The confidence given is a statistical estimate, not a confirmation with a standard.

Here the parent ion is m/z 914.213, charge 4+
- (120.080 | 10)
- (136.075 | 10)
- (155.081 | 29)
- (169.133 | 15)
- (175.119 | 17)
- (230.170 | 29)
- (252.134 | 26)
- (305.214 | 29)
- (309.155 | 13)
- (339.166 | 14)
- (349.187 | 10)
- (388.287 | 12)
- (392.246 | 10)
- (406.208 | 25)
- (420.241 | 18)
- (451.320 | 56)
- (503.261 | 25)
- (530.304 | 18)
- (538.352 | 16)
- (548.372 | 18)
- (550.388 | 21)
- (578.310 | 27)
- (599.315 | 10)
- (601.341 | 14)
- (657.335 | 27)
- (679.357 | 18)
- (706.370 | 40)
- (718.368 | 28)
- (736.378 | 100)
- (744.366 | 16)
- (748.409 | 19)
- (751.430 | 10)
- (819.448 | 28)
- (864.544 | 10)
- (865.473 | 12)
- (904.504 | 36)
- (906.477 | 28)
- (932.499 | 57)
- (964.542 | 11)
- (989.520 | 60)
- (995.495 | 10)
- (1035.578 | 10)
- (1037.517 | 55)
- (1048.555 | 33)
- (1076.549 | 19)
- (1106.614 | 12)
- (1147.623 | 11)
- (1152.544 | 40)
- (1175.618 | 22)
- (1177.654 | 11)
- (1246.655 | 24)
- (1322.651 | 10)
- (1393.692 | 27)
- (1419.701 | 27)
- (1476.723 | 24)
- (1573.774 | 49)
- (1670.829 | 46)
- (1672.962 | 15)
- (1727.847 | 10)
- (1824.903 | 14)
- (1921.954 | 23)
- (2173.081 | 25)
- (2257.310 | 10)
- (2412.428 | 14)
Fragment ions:
imm. F 120.080
int(GP) 155.081
y1 175.119
int(GPP) 252.134
cleaved tag 305.214
int(GPPG) 309.155
int(PPGS) 339.166
int(PGPP) 349.187
b1 392.246
int(PGPPG) 406.208
int(PGPPGP) 503.261
y5 530.304
b3 578.310
y6 601.341
b4 679.357
b5-18 718.368
b5 736.378
y7 748.409
y8 819.448
a7 904.504
y9 906.477
b7 932.499
b8 989.520
y10 1037.517
y11 1152.544
y13 1322.651
y14 1419.701
y15 1476.723
y16 1573.774
y17 1670.829
y18 1727.847
y19 1824.903
y20 1921.954
y23 2173.081
Proposed peptides: {"[TMTpro]-SGETGPVGPPGSPGPPGPPGPPGPGIDMSAFAGLGQR": "99%"}
Elemental formula: C155[13C]7H250N42[15N]2O50S | Matched intensity: 64% | Cleavages seen: 23 of 36 | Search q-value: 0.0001 | From protein: Collagen alpha-1(II) chain (Col2a1, P28481) | Species: Mus musculus | Measured neutral mass: 3652.823 Da | Stretches of unproven order: G2-E3, P6-V7, P9-G14, P15-G17, G25-I26, G33-Q36

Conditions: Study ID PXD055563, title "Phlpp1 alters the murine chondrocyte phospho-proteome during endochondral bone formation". Organism: Mus musculus. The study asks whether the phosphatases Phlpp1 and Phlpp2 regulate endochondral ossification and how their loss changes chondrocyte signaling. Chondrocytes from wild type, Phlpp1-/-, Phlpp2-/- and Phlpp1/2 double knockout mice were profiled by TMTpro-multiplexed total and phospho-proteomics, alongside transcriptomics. Sample conditions: material: chondrocytes; extract: total protein (unenriched); fraction: 04. Proteins were digested with trypsin. The mass spectrometer was Orbitrap Fusion Lumos.